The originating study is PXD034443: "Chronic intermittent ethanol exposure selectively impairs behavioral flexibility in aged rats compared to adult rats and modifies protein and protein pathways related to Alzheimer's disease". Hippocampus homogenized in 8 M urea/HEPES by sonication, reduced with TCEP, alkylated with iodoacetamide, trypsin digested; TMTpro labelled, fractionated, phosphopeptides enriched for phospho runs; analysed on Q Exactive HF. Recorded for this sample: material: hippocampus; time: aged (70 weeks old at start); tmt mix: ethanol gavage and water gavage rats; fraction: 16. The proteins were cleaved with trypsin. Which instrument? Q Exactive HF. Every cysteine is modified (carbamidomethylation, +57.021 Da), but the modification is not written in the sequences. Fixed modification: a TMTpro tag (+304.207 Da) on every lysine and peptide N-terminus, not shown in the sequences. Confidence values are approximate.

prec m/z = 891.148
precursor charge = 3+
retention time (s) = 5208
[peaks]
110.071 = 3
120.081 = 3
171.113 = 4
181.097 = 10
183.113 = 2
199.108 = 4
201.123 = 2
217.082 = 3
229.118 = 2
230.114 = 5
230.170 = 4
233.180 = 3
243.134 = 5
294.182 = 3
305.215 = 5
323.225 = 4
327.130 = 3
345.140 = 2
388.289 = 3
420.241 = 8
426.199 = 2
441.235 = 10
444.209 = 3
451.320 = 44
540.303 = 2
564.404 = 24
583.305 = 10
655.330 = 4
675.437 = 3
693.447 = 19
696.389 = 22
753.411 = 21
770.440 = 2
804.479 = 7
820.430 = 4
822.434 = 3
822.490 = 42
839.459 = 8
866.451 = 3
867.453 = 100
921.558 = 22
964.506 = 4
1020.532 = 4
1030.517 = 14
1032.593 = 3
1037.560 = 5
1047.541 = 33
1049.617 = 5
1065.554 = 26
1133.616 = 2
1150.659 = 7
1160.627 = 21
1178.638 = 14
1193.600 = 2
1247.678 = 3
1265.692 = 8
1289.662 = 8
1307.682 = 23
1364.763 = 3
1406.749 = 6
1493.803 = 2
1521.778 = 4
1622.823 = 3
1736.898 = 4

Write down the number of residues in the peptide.
Peptide length = 18 residues.

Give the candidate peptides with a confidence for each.
DYLGNPTLEVDTQVEELK
Est. probability: 99%
Not ruled out: nothing close

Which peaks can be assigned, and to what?
451.320 y1, 564.404 y2, 693.447 y3, 822.490 y4, 921.558 y5, 1049.617 y6, 1150.659 y7, 1265.692 y8, 1364.763 y9, 1493.803 y10, 420.241 b1, 583.305 b2, 696.389 b3, 753.411 b4, 867.453 b5, 964.506 b6, 1065.554 b7, 1178.638 b8, 1307.682 b9, 1406.749 b10, 1521.778 b11, 1622.823 b12, 675.437 y3-H2O, 804.479 y4-H2O, 1032.593 y6-NH3, 1247.678 y8-H2O, 1047.541 b7-H2O, 1160.627 b8-H2O, 1289.662 b9-H2O, 839.459 a5, 1037.560 a7, 171.113 int(LG), 181.097 int(PT-H2O), 199.108 int(PT), 201.123 int(EV-CO), 217.082 int(DT), 229.118 int(EV), 230.114 int(TQ), 243.134 int(LE), 327.130 int(DTQ-H2O), 345.140 int(DTQ), 441.235 int(PTLE), 444.209 int(VDTQ), 540.303 int(PTLEV), 655.330 int(PTLEVD), 305.215 cleaved tag

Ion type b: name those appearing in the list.
b1, b2, b3, b4, b5, b6, b7, b8, b9, b10, b11 and b12.

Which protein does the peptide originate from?
Spectrin repeat containing nuclear envelope protein 1 (Syne1, A0ABK0LEP2), residues 5332 to 5349 (other genes whose proteins hold it: 1).

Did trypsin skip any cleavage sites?
None were missed.